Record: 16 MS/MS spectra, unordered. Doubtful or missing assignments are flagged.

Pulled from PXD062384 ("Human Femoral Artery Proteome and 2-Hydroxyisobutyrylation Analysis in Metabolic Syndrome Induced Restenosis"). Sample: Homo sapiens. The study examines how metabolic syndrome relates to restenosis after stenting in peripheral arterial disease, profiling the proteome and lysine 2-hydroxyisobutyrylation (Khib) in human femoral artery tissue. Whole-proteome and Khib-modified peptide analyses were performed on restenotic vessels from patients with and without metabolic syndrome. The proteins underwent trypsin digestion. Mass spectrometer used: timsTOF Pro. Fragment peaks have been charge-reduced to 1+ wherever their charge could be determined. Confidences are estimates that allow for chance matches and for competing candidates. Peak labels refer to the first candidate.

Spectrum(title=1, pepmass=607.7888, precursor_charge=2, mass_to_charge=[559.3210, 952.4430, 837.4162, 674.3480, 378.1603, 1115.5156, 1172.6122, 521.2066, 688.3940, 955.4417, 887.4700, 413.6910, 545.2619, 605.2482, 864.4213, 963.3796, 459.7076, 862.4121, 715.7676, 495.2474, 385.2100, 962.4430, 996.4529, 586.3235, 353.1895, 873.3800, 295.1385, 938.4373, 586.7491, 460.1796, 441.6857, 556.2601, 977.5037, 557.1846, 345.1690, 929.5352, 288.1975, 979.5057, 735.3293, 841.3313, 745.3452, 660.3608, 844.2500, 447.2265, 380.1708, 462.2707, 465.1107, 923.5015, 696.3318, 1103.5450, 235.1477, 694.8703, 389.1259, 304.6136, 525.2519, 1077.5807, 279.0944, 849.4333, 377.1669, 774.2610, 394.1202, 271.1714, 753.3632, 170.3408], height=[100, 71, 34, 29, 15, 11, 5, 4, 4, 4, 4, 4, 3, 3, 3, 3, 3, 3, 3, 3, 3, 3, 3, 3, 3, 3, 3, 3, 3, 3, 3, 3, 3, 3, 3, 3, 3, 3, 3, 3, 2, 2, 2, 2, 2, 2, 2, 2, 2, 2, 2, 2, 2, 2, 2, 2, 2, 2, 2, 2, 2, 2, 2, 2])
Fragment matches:
y2: 288.1975
y4: 462.2707
y5: 559.3210
y6: 674.3480
y7: 837.4162
y8: 952.4430
y9: 1115.5156
b3: 378.1603
y2-17: 271.1714
a2: 235.1477
int. PSSL: 385.2100
Likeliest peptide: VYDYDPSSLR - 0.99

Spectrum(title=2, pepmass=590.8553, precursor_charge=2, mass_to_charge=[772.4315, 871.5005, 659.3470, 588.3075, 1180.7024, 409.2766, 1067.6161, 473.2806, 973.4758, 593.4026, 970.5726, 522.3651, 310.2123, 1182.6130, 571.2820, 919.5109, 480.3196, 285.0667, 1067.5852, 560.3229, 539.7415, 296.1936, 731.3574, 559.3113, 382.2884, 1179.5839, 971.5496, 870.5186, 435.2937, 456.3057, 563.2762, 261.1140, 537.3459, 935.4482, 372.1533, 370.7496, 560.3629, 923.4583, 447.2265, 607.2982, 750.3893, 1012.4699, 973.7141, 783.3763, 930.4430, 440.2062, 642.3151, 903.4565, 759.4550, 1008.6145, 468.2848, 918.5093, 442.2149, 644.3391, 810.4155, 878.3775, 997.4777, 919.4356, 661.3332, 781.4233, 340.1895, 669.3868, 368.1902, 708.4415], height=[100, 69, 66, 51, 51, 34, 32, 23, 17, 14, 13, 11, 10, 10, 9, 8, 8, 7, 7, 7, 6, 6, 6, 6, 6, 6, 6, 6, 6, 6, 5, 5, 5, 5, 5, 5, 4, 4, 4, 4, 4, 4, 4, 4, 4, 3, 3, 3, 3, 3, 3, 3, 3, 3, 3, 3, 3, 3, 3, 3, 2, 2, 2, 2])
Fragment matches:
y4: 473.2806
y5: 588.3075
y6: 659.3470
y7: 772.4315
y8: 871.5005
y9: 970.5726
y10: 1067.6161
b3: 310.2123
b4: 409.2766
b5: 522.3651
b6: 593.4026
b7: 708.4415
y5-17: 571.2820
y6-17: 642.3151
precursor: 1180.7024
int. AN[+0.9840]GQ: 372.1533
int. PVVLA: 480.3196
Likeliest peptide: LPVVLAN[+0.9840]GQIR - 0.99

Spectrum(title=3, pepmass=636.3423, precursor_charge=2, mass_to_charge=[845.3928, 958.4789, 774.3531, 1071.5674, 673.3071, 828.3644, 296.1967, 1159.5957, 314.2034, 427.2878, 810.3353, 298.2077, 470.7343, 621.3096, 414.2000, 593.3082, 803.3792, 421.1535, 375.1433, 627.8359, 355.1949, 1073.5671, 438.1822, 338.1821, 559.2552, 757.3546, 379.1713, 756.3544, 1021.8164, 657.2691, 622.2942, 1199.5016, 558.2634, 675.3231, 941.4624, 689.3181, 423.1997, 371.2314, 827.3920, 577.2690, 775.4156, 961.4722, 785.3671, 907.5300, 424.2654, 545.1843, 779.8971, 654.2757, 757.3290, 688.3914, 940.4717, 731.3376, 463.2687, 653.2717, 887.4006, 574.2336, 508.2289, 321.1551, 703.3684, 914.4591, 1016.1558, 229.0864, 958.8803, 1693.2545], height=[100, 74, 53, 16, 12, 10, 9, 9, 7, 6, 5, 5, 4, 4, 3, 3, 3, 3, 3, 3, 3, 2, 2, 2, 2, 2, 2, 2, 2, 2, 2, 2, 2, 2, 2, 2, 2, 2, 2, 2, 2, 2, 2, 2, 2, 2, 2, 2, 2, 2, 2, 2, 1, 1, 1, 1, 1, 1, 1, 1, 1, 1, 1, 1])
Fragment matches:
y2: 338.1821
y5: 673.3071
y6: 774.3531
y7: 845.3928
y7^2: 423.1997
y8: 958.4789
y9: 1071.5674
b3: 314.2034
b4: 427.2878
y2-17: 321.1551
y4-17: 559.2552
y6-18: 756.3544
y6-17: 757.3290
y6-17^2: 379.1713
y7-18: 827.3920
y7-17: 828.3644
y7-18^2: 414.2000
y8-18: 940.4717
y8-17: 941.4624
y8-18^2: 470.7343
b3-18: 296.1967
precursor-17^2: 627.8359
Likeliest peptide: LSIIATD[-18.0106]HTYR - 0.60; alternatively LSIIATDHT[-18.0106]YR - 0.30

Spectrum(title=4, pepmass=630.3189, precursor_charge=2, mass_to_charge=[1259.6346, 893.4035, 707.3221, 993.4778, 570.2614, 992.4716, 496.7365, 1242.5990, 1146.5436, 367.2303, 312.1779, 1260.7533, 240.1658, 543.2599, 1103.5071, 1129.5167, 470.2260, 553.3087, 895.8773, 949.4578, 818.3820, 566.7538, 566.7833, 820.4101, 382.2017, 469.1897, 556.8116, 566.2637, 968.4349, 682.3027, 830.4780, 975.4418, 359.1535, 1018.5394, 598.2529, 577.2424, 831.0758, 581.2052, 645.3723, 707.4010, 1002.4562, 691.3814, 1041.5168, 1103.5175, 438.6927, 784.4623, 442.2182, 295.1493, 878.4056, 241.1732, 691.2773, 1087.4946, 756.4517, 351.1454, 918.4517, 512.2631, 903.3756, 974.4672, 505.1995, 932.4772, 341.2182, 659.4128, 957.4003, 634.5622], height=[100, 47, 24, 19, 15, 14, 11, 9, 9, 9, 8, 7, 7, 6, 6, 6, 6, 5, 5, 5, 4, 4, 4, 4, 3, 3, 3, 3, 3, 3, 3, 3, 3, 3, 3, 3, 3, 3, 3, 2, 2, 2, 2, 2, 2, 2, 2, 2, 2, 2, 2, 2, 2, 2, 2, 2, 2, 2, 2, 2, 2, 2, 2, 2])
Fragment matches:
y2: 312.1779
y4: 570.2614
y5: 707.3221
y6: 893.4035
y7: 992.4716
y7^2: 496.7365
b3: 367.2303
b4: 553.3087
b8^2: 543.2599
y2-17: 295.1493
y6-17^2: 438.6927
y7-18: 974.4672
y7-17: 975.4418
y8-17: 1103.5071
Likeliest peptide: [+26.0157]-IQVWHEEHR - 0.60

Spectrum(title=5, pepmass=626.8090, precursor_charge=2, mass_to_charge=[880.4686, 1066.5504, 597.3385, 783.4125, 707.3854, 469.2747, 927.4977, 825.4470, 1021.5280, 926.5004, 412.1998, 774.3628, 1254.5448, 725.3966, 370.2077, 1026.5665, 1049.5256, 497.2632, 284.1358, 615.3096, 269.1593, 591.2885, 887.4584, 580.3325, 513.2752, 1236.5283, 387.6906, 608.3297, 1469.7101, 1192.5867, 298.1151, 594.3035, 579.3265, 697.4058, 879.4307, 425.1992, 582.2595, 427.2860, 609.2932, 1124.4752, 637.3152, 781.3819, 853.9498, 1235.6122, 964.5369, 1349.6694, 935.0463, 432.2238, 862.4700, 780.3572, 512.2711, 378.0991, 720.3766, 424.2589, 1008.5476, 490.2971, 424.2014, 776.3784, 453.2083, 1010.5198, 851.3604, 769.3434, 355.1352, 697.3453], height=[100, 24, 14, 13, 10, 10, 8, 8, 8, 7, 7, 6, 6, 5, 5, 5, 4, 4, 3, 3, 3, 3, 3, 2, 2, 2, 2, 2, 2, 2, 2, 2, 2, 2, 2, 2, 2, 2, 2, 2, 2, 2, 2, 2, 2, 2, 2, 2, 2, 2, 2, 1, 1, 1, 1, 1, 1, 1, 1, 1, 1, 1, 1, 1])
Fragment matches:
y2: 269.1593
y3: 370.2077
y4: 469.2747
y5: 597.3385
y6: 783.4125
y7: 880.4686
y8: 1066.5504
y5-18: 579.3265
y7-18: 862.4700
y7-17^2: 432.2238
y8-17: 1049.5256
b3-18: 355.1352
int. PWQ: 412.1998
int. PWQVTL: 725.3966
Likeliest peptide: GEWPWQVTLH - 0.99

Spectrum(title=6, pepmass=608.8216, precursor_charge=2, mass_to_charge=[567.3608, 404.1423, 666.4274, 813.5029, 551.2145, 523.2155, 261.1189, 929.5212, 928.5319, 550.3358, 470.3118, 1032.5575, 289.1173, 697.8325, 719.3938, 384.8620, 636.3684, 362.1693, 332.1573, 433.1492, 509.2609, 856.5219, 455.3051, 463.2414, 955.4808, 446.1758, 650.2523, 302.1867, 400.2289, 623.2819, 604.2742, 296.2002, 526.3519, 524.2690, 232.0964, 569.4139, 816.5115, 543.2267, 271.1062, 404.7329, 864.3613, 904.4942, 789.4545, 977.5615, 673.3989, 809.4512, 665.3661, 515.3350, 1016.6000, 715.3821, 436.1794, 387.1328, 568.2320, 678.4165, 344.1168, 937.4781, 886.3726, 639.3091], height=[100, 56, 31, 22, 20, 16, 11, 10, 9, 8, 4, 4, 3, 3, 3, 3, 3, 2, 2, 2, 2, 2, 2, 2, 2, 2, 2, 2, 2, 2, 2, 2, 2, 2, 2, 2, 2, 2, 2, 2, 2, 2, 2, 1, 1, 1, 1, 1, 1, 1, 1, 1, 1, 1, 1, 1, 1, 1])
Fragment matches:
y4: 470.3118
y5: 567.3608
y6: 666.4274
y7: 813.5029
y8: 928.5319
b2: 289.1173
b3: 404.1423
b4: 551.2145
y5-17: 550.3358
b2-18: 271.1062
a2: 261.1189
a4: 523.2155
int. DFV: 362.1693
Likeliest peptide: [+26.0157]-DFDFVPPVVR - 0.90

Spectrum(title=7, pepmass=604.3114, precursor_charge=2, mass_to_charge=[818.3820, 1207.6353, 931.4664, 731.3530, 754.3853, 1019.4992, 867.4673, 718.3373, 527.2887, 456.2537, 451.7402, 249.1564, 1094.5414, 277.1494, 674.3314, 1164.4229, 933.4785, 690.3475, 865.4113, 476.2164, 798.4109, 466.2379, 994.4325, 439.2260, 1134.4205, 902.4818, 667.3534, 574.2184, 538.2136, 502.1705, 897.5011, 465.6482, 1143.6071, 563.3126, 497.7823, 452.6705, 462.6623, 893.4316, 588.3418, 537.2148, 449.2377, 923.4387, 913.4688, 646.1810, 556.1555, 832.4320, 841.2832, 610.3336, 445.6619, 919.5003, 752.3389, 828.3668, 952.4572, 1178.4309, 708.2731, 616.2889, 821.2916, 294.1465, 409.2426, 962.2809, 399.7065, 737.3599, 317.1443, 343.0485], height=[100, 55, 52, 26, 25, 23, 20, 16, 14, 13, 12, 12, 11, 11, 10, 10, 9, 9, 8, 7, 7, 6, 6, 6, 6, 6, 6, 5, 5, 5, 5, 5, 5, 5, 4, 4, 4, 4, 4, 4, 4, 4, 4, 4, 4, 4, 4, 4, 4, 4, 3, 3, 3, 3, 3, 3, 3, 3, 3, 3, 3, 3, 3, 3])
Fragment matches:
y4: 456.2537
y5: 527.2887
y6: 674.3314
y7: 731.3530
y8: 818.3820
y9: 931.4664
y9^2: 466.2379
y10: 1094.5414
b2: 277.1494
y4-17: 439.2260
y6-64: 610.3336
y7-64: 667.3534
y8-64: 754.3853
y9-64: 867.4673
y9-18: 913.4688
a2: 249.1564
Likeliest peptide: IYISGM[+15.9949]APRPS - 0.99

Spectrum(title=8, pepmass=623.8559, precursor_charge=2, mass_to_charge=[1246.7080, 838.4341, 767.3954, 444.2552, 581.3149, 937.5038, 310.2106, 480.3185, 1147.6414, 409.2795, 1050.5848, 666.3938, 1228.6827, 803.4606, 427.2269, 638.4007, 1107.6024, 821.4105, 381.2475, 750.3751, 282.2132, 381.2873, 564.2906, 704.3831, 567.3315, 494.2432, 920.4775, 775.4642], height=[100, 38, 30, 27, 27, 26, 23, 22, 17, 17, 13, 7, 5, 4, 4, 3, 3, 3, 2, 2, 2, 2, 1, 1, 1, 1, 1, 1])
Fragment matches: no ion series assigned
Likeliest peptide: unassigned

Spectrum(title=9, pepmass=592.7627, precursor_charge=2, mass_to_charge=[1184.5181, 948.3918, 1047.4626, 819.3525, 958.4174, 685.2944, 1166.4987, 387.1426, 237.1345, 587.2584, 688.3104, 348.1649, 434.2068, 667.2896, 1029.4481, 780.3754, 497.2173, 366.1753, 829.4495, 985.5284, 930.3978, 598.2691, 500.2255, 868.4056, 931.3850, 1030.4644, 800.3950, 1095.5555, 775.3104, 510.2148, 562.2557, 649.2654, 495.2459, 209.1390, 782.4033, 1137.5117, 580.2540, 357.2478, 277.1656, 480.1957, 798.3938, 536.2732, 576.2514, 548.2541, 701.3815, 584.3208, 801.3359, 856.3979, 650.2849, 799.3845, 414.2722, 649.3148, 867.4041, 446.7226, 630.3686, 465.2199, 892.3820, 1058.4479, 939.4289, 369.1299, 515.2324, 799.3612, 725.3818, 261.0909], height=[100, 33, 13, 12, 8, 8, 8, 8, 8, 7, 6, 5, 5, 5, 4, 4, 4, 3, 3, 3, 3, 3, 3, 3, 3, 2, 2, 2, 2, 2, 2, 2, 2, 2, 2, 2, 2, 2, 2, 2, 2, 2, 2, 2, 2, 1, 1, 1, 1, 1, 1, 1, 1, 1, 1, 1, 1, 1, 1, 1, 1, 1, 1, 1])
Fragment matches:
y3: 387.1426
y4: 500.2255
y5: 587.2584
y6: 688.3104
y7: 819.3525
y8: 948.3918
y9: 1047.4626
b2: 237.1345
b3: 366.1753
b4: 497.2173
b5: 598.2691
b6: 685.2944
b7: 798.3938
b8: 958.4174
b9: 1029.4481
b9^2: 515.2324
y7-18: 801.3359
y8-18: 930.3978
b3-18: 348.1649
b5-18: 580.2540
b6-18: 667.2896
b7-18: 780.3754
a2: 209.1390
precursor: 1184.5181
int. EM: 261.0909
Likeliest peptide: HVEMTSLC[+57.0215]AH - 0.99

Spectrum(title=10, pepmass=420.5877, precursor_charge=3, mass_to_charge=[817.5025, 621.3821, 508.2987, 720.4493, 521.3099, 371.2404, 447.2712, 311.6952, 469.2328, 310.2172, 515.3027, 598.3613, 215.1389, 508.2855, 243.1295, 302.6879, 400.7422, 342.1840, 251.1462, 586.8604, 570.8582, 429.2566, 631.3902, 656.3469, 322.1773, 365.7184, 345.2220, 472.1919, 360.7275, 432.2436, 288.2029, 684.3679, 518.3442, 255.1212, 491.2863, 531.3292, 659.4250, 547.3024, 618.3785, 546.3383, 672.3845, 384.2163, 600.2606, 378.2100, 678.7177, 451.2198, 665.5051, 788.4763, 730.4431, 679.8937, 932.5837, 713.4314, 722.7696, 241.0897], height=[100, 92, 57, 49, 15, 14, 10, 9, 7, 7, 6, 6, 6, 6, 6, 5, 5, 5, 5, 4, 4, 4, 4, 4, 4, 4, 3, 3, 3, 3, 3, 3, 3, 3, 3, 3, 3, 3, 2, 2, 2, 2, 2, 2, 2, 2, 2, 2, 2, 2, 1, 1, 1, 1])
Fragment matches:
y3: 371.2404
y4: 508.2987
y5: 621.3821
y6: 720.4493
y6^2: 360.7275
y7: 817.5025
y10^2: 586.8604
y7-17^2: 400.7422
y9-18^2: 521.3099
int. PVLH: 447.2712
int. PVLHV: 546.3383
Likeliest peptide: SLELPVLHVPR - 0.99

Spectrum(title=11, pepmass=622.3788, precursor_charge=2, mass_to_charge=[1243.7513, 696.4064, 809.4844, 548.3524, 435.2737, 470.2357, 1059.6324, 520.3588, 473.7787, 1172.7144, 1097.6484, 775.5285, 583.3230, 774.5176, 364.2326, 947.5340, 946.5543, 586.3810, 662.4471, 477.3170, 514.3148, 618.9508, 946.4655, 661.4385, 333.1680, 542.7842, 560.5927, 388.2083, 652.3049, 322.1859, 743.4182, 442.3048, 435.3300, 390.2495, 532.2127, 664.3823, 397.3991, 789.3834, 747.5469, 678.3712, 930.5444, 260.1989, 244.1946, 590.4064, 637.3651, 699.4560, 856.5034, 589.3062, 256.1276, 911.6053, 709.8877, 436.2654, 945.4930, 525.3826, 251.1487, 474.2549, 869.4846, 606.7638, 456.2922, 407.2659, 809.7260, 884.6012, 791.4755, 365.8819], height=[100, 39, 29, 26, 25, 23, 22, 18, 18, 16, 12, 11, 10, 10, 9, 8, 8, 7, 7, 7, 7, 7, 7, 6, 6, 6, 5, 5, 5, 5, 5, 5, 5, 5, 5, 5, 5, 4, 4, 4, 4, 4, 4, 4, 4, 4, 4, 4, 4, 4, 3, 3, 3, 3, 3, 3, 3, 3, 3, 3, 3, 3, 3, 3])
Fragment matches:
y4: 470.2357
y5: 583.3230
y6: 696.4064
y7: 809.4844
y8: 946.5543
y8^2: 473.7787
y9: 1059.6324
y10: 1172.7144
b4: 435.2737
b5: 548.3524
b6: 661.4385
b7: 774.5176
b8^2: 456.2922
b10: 1097.6484
y7-18: 791.4755
a5: 520.3588
precursor: 1243.7513
int. LH: 251.1487
int. LLH: 364.2326
int. LLHL: 477.3170
Likeliest peptide: ALLHLLLHEGK - 0.99

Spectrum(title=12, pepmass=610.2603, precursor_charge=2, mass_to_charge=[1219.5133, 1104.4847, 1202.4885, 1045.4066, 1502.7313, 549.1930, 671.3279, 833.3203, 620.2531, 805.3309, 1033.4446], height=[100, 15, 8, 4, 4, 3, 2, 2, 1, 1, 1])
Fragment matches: no ion series assigned
Likeliest peptide: no confident match

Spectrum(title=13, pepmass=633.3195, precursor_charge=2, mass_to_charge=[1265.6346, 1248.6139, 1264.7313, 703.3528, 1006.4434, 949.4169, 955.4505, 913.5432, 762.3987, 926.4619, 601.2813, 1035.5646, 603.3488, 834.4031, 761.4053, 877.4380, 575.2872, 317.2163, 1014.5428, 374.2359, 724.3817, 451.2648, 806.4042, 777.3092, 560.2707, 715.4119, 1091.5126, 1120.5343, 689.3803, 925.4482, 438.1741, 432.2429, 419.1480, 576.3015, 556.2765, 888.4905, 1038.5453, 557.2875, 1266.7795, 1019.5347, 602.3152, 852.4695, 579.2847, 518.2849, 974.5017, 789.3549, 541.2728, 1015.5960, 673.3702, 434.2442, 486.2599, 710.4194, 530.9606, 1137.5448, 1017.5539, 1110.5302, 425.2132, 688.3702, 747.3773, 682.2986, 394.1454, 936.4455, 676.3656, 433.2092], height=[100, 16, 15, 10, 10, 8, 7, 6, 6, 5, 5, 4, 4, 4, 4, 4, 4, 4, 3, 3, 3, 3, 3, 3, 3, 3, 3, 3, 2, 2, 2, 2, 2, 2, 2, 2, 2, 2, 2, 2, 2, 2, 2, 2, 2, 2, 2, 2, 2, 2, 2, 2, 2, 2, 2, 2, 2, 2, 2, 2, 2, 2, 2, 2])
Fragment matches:
y3: 317.2163
y4: 432.2429
b5: 556.2765
b6: 703.3528
b7: 834.4031
b8: 949.4169
b9: 1006.4434
b10^2: 560.2707
y10-18: 1091.5126
b4-17: 425.2132
precursor: 1265.6346
Likeliest peptide: RIGN[+0.9840]NFMDGLK - 0.65; alternatively RIGNN[+0.9840]FMDGLK - 0.05

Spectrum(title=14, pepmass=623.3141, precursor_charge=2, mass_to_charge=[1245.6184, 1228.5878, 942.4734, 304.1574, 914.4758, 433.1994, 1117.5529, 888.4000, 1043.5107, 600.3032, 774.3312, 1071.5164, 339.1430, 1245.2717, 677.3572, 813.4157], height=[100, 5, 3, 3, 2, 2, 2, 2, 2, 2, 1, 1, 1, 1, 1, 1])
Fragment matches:
y2: 304.1574
y3: 433.1994
y9: 1117.5529
b8: 813.4157
b9: 942.4734
b10: 1071.5164
a10: 1043.5107
Likeliest peptide: AGVLAHLEEER, carrying a sodium ion in place of a proton (+21.982 Da) at an undetermined site - 0.40; alternatively EAEQKAREER - 0.05

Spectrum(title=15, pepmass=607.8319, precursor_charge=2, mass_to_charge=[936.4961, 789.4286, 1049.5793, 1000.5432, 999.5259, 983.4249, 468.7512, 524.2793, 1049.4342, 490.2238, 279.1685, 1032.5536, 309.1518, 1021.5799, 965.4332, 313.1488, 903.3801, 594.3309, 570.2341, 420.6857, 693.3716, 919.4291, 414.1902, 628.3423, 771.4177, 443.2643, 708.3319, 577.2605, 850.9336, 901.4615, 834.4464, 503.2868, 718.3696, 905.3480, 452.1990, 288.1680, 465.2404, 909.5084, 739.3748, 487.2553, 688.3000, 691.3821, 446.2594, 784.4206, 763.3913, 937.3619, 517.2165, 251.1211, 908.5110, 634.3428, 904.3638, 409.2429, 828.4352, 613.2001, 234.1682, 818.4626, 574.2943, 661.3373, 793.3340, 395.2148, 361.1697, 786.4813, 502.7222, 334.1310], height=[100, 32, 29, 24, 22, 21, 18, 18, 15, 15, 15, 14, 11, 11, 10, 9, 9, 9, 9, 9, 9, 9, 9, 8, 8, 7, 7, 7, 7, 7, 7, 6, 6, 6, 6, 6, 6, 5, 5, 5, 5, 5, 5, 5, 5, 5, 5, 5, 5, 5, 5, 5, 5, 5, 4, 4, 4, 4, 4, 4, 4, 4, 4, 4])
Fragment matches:
y2: 279.1685
y5: 594.3309
y6: 691.3821
y9: 999.5259
b5: 524.2793
b8: 789.4286
b8^2: 395.2148
b9: 936.4961
b9^2: 468.7512
b10: 1049.5793
b8-18: 771.4177
b10-17: 1032.5536
a10: 1021.5799
Likeliest peptide: SKPPNPPAFIF - 0.99

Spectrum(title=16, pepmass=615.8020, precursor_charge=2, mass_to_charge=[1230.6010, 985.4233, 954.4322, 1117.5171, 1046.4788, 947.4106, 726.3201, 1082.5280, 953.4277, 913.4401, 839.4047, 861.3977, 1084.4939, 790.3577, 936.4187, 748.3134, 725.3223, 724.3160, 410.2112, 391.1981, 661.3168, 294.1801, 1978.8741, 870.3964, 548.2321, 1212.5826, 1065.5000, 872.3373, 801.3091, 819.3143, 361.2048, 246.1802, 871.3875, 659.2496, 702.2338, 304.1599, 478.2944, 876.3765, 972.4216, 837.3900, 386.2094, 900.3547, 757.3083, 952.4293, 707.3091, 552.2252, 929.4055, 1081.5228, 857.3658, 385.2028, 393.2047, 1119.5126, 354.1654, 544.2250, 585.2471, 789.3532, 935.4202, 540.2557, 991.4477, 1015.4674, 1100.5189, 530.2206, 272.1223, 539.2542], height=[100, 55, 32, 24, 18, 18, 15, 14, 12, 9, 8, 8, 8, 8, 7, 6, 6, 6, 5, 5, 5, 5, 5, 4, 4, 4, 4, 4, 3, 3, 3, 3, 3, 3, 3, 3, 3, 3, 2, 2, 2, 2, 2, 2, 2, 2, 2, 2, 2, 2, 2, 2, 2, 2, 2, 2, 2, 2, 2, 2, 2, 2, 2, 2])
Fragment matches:
y2: 246.1802
y3: 361.2048
y5: 585.2471
y6: 748.3134
y7: 876.3765
y8: 947.4106
y9: 1046.4788
y10: 1117.5171
b8: 870.3964
b9: 985.4233
b10: 1084.4939
y8-18: 929.4055
precursor: 1230.6010
Likeliest peptide: IAVAQYSDDVK with a sodium ion in place of a proton (+21.982 Da) (unlocalised) - 0.90